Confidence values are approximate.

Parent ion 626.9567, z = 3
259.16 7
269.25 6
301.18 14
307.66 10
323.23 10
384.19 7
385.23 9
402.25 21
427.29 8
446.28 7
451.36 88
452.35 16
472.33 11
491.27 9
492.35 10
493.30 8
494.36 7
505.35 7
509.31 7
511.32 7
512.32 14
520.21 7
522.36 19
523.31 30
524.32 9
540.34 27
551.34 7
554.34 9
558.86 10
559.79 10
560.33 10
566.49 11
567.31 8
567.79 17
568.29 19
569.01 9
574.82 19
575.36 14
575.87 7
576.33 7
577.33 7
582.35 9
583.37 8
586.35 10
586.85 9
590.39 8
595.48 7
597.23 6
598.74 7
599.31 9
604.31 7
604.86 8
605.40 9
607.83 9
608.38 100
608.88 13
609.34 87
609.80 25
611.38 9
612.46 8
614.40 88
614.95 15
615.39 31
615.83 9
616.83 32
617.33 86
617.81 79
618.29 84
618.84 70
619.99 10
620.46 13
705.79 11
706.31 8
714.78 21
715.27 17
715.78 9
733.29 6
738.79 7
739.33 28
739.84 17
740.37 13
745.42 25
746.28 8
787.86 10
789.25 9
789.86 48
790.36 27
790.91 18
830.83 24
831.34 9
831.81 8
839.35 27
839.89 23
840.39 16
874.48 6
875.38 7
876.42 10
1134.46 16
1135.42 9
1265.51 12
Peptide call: NSVTPDMMEEMYK(+304.21)
Match confidence: 99%
Monoisotopic mass: 1877.8516 Da; Precursor error: -1.8 ppm; Matched intensity: 27%; Bonds covered: 8 of 12; Organism: Homo sapiens; Order not fixed by the main ion series: N1-S2, P5-M8
Ion assignments: y2 (614.40) | y1 (451.36) | y10++ (789.86) | y9++ (739.33) | y11++ (839.35) | y3 (745.42) | b12++ (714.78) | b4 (402.25) | y6++ or b10++ (567.79) | y1 isotope (452.35) | b10 (1134.46) | b3 (301.18) | b11 (1265.51) | b12-H2O++ (705.79) | b10-H2O++ or y6-H2O++ (558.86) | b6++ or y2++ (307.66) | b8 (876.42) | b10 isotope (1135.42) | b4-NH3 (385.23) | y3 isotope (746.28) | b4-H2O (384.19) | y4 (874.48)

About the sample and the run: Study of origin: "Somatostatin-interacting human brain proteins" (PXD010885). Material from Homo sapiens was analysed. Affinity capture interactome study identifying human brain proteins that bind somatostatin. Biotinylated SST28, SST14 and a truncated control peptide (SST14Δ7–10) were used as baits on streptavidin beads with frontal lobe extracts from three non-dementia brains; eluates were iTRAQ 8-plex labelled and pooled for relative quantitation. Sample conditions: material: brain frontal lobe extract; clinical group: non-dementia postmortem; extract: streptavidin affinity capture eluate with biotinylated somatostatin peptide baits; mixed baits: SST28, SST14, SST14Δ7–10 control. The proteins had been digested by trypsin. Run on Orbitrap Fusion ETD, fragmented with CID. MS2 resolution: low (0.5 m/z tolerance).